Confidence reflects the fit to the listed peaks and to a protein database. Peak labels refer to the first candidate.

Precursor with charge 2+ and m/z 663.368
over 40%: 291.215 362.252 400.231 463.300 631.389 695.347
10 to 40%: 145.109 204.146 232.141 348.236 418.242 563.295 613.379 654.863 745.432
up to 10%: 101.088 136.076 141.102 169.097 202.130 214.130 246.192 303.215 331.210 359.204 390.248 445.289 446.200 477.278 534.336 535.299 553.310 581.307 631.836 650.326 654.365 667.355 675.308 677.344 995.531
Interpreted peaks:
| m/z | ion |
|---|---|
| 291.215 | y1 +K[iTRAQ4plex] |
| 362.252 | y2 +A |
| 463.300 | y3 +T |
| 534.336 | y4 +A |
| 631.389 | y5 +P |
| 745.432 | y6 +N |
| 995.531 | y8 +SY |
| 232.141 | b1 +[iTRAQ4plex]-S |
| 331.210 | b2 +V |
| 418.242 | b3 +S |
| 581.307 | b4 +Y |
| 695.347 | b5 +N |
| 445.289 | y3-H2O |
| 613.379 | y5-H2O |
| 400.231 | b3-H2O |
| 563.295 | b4-H2O |
| 204.146 | a1 |
| 303.215 | a2 |
| 390.248 | a3 |
| 553.310 | a4 |
| 667.355 | a5 |
| 654.365 | p-H2O(2+) |
| 141.102 | internal PA-CO |
| 169.097 | internal PA |
| 446.200 | internal YNPA |
| 136.076 | imm(Y) |
| 145.109 | cleaved tag |
| 654.863 | p-H2O(2+)+i |
First choice: [iTRAQ4plex]-SVSYNPATAK[iTRAQ4plex] (99%)
Mods: an iTRAQ 4-plex tag on the N-terminus and an iTRAQ 4-plex tag on K10
Calculated mass: 1324.7231 Da
Matched intensity: 90%
Protein: Carbonic anhydrase 1 (CA1, P00915)
Species: Homo sapiens
Neutral mass: 1324.721 Da
Specificity: one end was not made by the enzyme

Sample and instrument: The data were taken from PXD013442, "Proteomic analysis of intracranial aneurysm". The sample originates from Homo sapiens. The sample: material: brain vessel tissue; groups in itraq mix: control and three intracranial aneurysm subgroups (pooled). The digesting enzyme was trypsin. Acquisition details: instrument LTQ Orbitrap, fragmentation HCD.